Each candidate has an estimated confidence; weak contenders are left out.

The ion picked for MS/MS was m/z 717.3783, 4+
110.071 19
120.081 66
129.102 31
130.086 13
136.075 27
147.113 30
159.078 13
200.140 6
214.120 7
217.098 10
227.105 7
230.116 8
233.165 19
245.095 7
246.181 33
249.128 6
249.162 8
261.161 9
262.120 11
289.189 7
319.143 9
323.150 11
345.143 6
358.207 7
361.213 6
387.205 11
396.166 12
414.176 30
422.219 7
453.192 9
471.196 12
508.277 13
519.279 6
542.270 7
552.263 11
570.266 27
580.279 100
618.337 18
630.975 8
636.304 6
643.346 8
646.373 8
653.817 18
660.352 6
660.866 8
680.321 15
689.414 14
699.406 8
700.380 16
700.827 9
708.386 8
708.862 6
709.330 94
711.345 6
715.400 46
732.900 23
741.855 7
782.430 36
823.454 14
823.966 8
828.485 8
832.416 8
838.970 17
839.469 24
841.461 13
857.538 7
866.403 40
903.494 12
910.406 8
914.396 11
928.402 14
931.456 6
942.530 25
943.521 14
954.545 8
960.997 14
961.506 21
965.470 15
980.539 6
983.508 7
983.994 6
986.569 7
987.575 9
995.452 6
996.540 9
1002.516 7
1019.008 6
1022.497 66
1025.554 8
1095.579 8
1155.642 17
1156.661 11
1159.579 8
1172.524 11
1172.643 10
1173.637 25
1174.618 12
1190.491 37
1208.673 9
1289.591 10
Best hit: FNGLSGDIDKSTYTLVNVNLPVDEKK
Chance of being right: 0.90
Mods: none
Monoisotopic mass: 2865.4760 Da
Backbone bonds with an ion: 8 of 25
Neutral mass: 2865.484 Da
Marked peaks: Imm-F at 120.081 | y6 at 715.400 | y1-H2O at 129.102 | y1 at 147.113 | Imm-Y at 136.075 | y8 at 942.530 | y10 at 1155.642 | y1-NH3 at 130.086 | b22++ at 1174.618 | b2 at 262.120 | b3 at 319.143 | y7 at 828.485 | b2-NH3 at 245.095 | y6++ at 358.207 | y4 at 519.279
Probably co-isolated: EFHGVWGDFDVK, 2+, precursor 718.34. Ions: y2 at 246.181 | b3 at 414.176 | y4 at 508.277 | b5 at 570.266 | y7 at 866.403 | b8 at 928.402 | y8 at 965.470 | y9 at 1022.497 | b10 at 1190.491

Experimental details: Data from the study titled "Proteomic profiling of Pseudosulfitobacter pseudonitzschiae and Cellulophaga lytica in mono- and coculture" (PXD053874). The study's record names Cellulophaga lytica and Pseudosulfitobacter pseudonitzschiae. Experimental condition: material: cells from agar colonies; medium: RMAR agar (1.2% agar). enzyme=trypsin. How were the spectra acquired? On Orbitrap Exploris 480, using HCD.